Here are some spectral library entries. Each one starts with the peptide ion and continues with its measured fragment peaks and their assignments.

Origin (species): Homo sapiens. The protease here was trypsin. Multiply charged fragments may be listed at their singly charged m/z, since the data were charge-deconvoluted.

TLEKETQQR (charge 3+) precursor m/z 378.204
918.465 74 = y(7)
900.455 232 = y(7)-H2O
789.422 445 = y(6)
772.396 111 = y(6)-NH3
755.380 205
671.312 40
661.328 999 = y(5)
644.300 65 = y(5)-NH3
643.317 150 = y(5)-H2O
611.188 156
593.177 148
578.177 56
564.290 62
532.285 642 = y(4)
471.232 46 = b(8)-NH3^2
460.238 48
459.736 36 = y(7)^2
441.726 62
435.118 158
431.237 191 = y(3)
419.065 37
414.210 97 = y(3)-NH3
405.108 50
397.184 41
387.188 69 = internal EKE
369.178 81 = internal EKE-H2O
363.847 53
351.167 83
303.178 219 = y(2)
301.060 51
297.073 37
286.152 61 = y(2)-NH3
258.145 41 = internal EK
254.055 53
243.135 39 = internal LE
241.119 41
240.135 393 = internal EK-H2O
227.068 40
222.124 91
218.063 100
215.139 158 = b(2)
209.058 61
195.113 57
187.144 915 = a(2)
185.128 59
182.034 49
175.119 239 = y(1)
173.481 38
173.477 71
169.134 103
162.076 104
159.113 38
158.093 57 = y(1)-NH3
147.077 56
144.066 227
143.118 38
142.123 36
137.117 67
136.076 55
136.062 110
130.086 35
129.102 702
129.066 37
127.039 55
ID confidence: 0.99